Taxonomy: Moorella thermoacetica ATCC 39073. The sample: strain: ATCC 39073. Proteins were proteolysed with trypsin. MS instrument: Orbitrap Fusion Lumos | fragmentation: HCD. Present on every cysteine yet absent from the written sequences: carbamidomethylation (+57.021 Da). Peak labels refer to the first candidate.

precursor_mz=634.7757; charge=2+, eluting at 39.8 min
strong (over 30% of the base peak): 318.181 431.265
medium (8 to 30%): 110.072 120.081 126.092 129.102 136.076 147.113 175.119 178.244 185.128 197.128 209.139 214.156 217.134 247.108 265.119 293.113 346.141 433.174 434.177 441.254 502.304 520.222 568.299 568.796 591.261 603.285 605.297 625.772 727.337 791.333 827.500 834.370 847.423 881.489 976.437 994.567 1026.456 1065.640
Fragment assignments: 520.222 y4 | 591.261 y5 +A | 834.370 y7 +GW | 976.437 y9 +AA | 293.113 b2 +EY | 346.141 b3-H2O | 265.119 a2 | 625.772 prec-H2O^2 | 136.076 imm Y
Interpretation: EYAAGWADKEE
ID confidence: 90%
Modifications: none
Molecular formula: C56H77N13O21
Precursor error: +0.9 ppm
Explained intensity: 18%
Cleavages seen: 4 of 10
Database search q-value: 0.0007
Observed mass: 1267.537 Da
Order not shown by the fragments: E1-Y2, G5-W6, D8-E11
Likely co-fragmented peptide: LGGGRPTLELVR [z=2] - 175.119 y1 | 441.254 b5 | 827.500 y7 | 881.489 b9 | 994.567 b10